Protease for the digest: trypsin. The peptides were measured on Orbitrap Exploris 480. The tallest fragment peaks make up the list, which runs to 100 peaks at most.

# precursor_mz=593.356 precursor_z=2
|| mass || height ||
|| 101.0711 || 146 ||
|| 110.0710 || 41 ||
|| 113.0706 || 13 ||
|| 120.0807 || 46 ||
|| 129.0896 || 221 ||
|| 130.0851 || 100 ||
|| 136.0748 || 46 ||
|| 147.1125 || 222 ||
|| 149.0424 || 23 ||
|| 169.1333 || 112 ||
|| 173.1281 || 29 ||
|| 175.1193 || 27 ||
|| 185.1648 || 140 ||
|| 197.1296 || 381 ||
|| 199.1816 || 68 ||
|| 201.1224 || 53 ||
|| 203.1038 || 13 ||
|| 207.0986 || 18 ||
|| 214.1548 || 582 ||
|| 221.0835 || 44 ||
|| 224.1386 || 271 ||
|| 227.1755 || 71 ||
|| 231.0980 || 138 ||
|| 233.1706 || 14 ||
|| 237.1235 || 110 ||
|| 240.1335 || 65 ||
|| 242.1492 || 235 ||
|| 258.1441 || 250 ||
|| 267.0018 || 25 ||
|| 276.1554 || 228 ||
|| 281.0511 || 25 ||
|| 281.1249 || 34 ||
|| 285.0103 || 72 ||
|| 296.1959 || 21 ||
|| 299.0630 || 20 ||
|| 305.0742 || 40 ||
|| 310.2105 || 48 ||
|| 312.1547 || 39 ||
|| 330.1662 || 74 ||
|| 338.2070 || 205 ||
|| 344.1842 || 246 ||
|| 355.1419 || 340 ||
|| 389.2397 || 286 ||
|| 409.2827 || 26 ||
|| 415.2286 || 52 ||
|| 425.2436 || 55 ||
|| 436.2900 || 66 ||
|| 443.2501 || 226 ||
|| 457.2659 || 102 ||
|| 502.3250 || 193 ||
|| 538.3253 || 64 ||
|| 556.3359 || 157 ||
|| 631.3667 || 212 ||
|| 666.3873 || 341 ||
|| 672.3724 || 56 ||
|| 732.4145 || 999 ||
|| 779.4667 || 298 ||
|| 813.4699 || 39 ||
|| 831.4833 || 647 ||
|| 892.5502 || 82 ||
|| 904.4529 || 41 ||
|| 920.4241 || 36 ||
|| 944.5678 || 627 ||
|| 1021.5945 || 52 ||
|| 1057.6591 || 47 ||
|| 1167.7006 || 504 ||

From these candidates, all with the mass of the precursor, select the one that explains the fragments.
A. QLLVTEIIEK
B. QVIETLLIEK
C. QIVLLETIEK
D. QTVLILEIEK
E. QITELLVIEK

A, that is, QLLVTEIIEK. b and y ions with a match: 10 for A, 5 for B, 7 for C, 5 for D and 6 for E.

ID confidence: 99%
Annotated peaks:
147.1125	y1+
276.1554	y2+
389.2397	y3+
502.3250	y4+
631.3667	y5+
732.4145	y6+
831.4833	y7+
944.5678	y8+
1057.6591	y9+
242.1492	b2+
130.0851	y1-NH3+
258.1441	y2-H2O+
813.4699	y7-H2O+
224.1386	b2-H2O+
338.2070	b3-NH3+
436.2900	b4-H2O+
538.3253	b5-NH3+
666.3873	b6-H2O+
779.4667	b7-H2O+
892.5502	b8-H2O+
1021.5945	b9-H2O+
101.0711	a1+
214.1548	a2+
173.1281	internal-VT-CO
199.1816	internal-LL-CO
201.1224	internal-VT
203.1038	internal-TE-CO
227.1755	internal-LL
231.0980	internal-TE
312.1547	internal-VTE-H2O
330.1662	internal-VTE
344.1842	internal-TEI
443.2501	internal-LVTE
457.2659	internal-TEII